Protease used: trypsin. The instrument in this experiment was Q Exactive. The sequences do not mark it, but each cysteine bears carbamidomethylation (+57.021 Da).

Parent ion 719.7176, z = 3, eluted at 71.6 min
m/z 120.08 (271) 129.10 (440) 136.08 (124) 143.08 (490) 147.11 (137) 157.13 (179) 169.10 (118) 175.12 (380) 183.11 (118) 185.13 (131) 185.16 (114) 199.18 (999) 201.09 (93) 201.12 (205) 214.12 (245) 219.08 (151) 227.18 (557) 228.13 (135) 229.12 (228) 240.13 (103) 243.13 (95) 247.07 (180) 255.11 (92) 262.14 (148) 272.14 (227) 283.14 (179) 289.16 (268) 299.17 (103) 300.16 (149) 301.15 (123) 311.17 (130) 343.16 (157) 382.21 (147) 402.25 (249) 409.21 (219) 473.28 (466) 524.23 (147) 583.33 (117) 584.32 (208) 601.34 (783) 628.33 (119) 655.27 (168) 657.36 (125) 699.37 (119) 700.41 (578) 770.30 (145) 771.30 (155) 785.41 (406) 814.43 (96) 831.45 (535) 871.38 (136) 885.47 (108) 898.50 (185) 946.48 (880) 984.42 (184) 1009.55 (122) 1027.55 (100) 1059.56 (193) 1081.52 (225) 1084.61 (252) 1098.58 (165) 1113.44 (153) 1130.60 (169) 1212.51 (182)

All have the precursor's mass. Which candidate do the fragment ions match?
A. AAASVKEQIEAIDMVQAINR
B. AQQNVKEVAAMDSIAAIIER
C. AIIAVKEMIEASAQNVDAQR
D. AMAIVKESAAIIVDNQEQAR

AAASVKEQIEAIDMVQAINR, listed as A.

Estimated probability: 0.99
Annotated peaks:
175.12  y1
289.16  y2
402.25  y3
473.28  y4
601.34  y5
700.41  y6
831.45  y7
946.48  y8
1059.56  y9
1130.60  y10
143.08  b2
214.12  b3
301.15  b4
785.41  b8
898.50  b9
1027.55  b10
1098.58  b11
272.14  y2-NH3
584.32  y5-NH3
814.43  y7-NH3
283.14  b4-H2O
382.21  b5-H2O
157.13  int. AI-CO
185.13  int. AI
201.09  int. EA
201.12  int. ID-CO
219.08  int. DM-CO
228.13  int. VQ
229.12  int. ID
243.13  int. IE
247.07  int. DM
299.17  int. VQA
300.16  int. AID